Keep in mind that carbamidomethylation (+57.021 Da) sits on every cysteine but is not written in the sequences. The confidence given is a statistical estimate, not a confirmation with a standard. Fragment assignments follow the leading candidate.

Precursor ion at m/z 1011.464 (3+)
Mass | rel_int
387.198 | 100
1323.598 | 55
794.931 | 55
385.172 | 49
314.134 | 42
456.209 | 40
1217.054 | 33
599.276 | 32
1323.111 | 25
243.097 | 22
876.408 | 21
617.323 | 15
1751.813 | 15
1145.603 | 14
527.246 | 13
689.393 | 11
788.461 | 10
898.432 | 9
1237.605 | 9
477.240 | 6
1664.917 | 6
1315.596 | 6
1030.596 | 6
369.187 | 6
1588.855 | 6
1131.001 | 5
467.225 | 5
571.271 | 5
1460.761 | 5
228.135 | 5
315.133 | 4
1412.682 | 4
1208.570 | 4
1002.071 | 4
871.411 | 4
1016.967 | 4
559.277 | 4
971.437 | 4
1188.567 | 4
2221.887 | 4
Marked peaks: none made
Suggested sequence: no reliable match

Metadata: Material from Homo sapiens was analysed. The study examines how stable lentiviral overexpression of HDAC5 changes the proteome of four urothelial carcinoma cell lines (RT112, VM-Cub-1, SW1710, UM-UC-3), each compared with its vector-only control. A benign immortalized urothelial cell line (HBLAK) with vector only was included as a non-cancerous reference. The sample: strain: UM-UC-3; material: cultured cells; genotype: empty vector control; health: urothelial carcinoma; medium: DMEM GlutaMAX with 10% fetal calf serum. The enzyme used for digestion was trypsin. Mass spectrometer: Q Exactive. Fragmentation method: HCD.